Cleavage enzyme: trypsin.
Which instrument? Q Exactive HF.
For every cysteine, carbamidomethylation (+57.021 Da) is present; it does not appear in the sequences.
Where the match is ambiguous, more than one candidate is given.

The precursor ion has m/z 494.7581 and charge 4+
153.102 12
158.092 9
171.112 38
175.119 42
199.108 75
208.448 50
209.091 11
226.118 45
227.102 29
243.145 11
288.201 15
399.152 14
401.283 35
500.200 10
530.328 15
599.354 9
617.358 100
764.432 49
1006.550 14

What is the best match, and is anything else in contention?
TPEGDENKVNKFSEILR, 99%

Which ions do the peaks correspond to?
- y1-NH3, 158.092
- a2, 171.112
- y1, 175.119
- b2, 199.108
- internal PE-H2O, 209.091
- internal PE, 227.102
- internal NK, 243.145
- y2, 288.201
- internal PEGD, 399.152
- y3, 401.283
- b5, 500.200
- y4, 530.328
- y5-H2O, 599.354
- y5, 617.358
- y6, 764.432
- y8, 1006.550